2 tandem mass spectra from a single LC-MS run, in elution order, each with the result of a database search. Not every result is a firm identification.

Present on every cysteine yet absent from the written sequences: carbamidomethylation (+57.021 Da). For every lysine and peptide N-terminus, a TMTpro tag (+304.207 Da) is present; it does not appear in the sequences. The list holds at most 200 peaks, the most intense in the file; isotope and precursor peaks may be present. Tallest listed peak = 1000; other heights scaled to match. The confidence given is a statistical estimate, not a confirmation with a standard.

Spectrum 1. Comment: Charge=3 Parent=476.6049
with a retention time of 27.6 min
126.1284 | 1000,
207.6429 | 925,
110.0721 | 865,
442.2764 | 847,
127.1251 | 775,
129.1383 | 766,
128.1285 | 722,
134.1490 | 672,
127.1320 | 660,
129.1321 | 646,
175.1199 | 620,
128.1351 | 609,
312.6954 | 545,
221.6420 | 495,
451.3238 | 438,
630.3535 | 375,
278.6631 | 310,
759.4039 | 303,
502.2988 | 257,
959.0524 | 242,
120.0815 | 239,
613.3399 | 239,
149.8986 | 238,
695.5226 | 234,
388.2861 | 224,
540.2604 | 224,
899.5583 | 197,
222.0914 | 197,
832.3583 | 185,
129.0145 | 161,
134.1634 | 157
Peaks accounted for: 175.1199 y(1), 502.2988 y(4), 759.4039 y(6), 442.2764 b(1), 221.6420 b(1)^2, 278.6631 b(2)^2, 613.3399 y(5)-17, 110.0721 immonium H, 126.1284 reporter ion, 127.1251 reporter ion, 127.1320 reporter ion, 128.1285 reporter ion, 128.1351 reporter ion, 129.1321 reporter ion, 129.1383 reporter ion, 134.1490 reporter ion
Possible peptides:
1. HNLEQDLVR [0.90]
Modifications: only the fixed ones
Formula: C55[13C]7H103N17[15N]2O19
Intensity explained: 68%
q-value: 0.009

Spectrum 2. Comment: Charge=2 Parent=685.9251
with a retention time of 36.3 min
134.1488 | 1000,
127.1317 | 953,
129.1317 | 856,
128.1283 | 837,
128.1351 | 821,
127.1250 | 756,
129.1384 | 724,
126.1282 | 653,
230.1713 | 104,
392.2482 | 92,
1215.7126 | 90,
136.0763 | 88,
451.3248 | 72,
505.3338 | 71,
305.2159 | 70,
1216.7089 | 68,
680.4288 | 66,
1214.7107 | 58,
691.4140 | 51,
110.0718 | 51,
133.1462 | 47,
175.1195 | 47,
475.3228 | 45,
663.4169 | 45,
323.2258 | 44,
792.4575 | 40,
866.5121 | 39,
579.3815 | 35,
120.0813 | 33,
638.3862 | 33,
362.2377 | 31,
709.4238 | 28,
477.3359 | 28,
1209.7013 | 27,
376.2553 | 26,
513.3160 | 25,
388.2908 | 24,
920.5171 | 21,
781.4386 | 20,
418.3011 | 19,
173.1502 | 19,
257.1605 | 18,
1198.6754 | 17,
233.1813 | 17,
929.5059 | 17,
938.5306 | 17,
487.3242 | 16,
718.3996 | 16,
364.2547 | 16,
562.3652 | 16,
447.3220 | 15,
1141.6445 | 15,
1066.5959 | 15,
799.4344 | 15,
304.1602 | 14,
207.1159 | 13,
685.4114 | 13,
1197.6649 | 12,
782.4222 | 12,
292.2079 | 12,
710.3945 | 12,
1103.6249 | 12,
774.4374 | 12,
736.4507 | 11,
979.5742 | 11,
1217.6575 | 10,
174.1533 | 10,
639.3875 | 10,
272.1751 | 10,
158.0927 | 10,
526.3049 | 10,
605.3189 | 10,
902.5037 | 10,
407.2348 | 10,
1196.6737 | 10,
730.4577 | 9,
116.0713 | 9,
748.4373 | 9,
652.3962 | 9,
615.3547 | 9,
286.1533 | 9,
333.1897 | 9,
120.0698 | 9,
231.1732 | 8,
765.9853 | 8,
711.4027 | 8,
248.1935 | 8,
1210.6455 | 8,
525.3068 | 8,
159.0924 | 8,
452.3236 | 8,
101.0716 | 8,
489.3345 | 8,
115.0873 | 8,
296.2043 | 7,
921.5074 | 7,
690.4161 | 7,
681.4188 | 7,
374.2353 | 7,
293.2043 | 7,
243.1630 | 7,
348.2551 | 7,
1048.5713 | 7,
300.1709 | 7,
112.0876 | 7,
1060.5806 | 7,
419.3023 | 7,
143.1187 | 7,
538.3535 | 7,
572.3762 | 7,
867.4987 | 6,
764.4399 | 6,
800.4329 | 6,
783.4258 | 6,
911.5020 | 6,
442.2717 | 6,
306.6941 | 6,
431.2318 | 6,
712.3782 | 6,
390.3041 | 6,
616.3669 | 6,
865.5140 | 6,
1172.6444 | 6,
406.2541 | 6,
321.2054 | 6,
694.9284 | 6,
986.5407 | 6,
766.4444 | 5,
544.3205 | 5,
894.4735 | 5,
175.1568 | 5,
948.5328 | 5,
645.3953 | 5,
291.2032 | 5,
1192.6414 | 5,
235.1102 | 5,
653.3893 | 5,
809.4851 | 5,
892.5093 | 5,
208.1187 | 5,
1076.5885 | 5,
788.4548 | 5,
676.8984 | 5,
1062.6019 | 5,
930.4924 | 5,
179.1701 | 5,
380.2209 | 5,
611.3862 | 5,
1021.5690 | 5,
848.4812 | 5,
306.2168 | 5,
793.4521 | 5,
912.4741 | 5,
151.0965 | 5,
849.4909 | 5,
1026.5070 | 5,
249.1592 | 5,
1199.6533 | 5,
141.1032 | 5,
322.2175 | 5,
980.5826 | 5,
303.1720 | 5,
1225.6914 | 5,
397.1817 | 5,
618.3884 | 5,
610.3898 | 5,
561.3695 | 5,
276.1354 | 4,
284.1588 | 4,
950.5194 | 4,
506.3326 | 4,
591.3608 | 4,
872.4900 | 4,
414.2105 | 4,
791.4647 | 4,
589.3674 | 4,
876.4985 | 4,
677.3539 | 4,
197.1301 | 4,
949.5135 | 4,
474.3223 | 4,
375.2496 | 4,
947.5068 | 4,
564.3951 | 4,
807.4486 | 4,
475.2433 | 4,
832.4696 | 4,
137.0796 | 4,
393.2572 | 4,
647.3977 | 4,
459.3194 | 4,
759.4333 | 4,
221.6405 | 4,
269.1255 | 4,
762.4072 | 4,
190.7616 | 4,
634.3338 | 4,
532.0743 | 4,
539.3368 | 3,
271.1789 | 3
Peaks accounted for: -
Possible peptides: unassigned

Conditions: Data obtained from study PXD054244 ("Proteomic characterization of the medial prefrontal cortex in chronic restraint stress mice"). Organism: Mus musculus. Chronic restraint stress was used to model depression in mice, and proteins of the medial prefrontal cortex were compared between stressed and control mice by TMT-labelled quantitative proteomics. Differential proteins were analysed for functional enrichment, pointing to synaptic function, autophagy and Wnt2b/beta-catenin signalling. Recorded for this sample: material: medial prefrontal cortex. enzyme=trypsin. The experiment used Orbitrap Fusion Lumos as its mass spectrometer.